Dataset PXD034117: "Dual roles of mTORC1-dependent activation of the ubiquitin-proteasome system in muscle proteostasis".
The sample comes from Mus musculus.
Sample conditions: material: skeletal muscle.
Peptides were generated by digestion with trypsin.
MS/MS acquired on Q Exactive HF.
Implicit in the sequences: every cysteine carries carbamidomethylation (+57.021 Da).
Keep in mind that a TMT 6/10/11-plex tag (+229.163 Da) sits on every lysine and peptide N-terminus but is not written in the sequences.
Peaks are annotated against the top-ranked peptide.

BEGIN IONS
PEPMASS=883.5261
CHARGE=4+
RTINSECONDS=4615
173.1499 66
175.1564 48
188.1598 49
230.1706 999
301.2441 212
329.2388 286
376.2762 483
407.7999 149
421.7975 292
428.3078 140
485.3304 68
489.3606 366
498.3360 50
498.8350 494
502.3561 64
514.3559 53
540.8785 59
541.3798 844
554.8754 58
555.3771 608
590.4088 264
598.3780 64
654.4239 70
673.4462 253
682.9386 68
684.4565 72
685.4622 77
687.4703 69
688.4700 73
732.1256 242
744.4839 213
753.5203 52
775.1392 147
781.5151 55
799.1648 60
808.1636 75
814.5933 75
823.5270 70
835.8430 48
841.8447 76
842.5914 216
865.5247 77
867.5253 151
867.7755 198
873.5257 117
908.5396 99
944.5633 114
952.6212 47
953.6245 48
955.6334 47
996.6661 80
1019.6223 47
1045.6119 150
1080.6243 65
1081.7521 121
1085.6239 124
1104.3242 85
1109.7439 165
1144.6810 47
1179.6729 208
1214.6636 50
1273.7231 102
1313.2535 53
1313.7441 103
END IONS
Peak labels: y1 376.2762, y2 489.3606, y3 590.4088, b1 329.2388, b2 428.3078, b3 485.3304, b4 842.5914, b4^2 421.7975, b6 996.6661, b6^2 498.8350, b7 1109.7439, b7^2 555.3771, b9^2 654.4239, b10^2 682.9386, b15^3 732.1256, b16^3 775.1392, b17^3 808.1636, b18^3 841.8447, b19^3 865.5247, b20^3 908.5396, y4-CH4SO 673.4462, y5-CH4SO 744.4839, y6-CH4SO 873.5257, y7-CH4SO 944.5633, y8-CH4SO 1045.6119, y9-CH4SO 1144.6810, y10-CH4SO 1273.7231, a1 301.2441, a4 814.5933, a7 1081.7521, precursor-CH4SO^4 867.5253, int. VGK 514.3559, int. PTGPIK 823.5270, intact tag 230.1706, precursor-CH4SO^4 13C 867.7755
Best match: VVGKPGIPTGPIKFDEVTAEAM(+15.99)TLK, probability 99%
Modified residues: oxidation on M22
Formula: C150[13C]16H276N32[15N]4O44S
Theoretical neutral mass: 3530.0605 Da
Precursor mass error: +4.2 ppm
Intensity explained: 72%
Backbone bonds with an ion: 17 of 24
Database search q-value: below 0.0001
From protein: Titin (Ttn, A2ASS6)
Protein positions: 21861-21885
Organism: Mus musculus
Order not shown by the fragments: P5-G6, P8-T9, P11-D15, A21-M22